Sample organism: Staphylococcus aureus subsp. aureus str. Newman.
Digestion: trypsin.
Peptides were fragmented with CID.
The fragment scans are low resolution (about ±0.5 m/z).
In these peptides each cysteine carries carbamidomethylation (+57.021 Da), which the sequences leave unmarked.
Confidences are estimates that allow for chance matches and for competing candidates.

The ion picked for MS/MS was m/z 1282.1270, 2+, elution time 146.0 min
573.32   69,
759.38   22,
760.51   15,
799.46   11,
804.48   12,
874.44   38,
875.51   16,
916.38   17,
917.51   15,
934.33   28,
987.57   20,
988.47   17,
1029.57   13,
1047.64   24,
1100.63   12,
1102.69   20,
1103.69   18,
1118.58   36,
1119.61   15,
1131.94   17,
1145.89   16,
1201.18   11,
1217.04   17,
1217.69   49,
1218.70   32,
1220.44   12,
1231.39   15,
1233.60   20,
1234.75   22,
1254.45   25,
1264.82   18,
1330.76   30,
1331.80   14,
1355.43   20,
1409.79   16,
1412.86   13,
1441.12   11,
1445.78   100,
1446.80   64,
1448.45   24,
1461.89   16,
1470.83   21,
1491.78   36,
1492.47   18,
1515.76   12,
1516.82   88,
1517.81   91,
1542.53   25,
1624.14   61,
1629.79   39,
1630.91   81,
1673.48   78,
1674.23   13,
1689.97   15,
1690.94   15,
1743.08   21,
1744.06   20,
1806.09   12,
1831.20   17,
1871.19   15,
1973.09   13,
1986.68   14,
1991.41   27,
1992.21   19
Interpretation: ITEYADQLLADLDDLDWPESLK
Confidence: 99%
Other candidates: none close
Elemental formula: C115H175N25O41; Calculated monoisotopic mass: 2562.2377 Da; Precursor mass error: +0.7 ppm; Explained intensity: 57%; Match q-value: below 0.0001; From protein: Leucine--tRNA ligase (leuS, A6QHU1); Location: 195-216; Organism: Staphylococcus aureus; Neutral mass: 2562.239 Da; Order taken from the database: I1-D6, P18-K22
Identified fragments:
573.32 y5
759.38 y6
804.48 b7-NH3
874.44 y7
875.51 y7 M+1
916.38 b8-H2O
934.33 b8
987.57 y8
1029.57 b9-H2O
1047.64 b9
1100.63 b10-H2O
1102.69 y9
1118.58 b10
1119.61 b10 M+1
1217.69 y10
1218.70 y10 M+1
1233.60 b11
1330.76 y11
1331.80 y11 M+1
1445.78 y12
1446.80 y12 M+1
1461.89 b13
1516.82 y13
1517.81 y13 M+1
1629.79 y14
1689.97 b15
1690.94 b15 M+1
1743.08 y15
1744.06 y15 M+1
1871.19 y16
1973.09 b17-H2O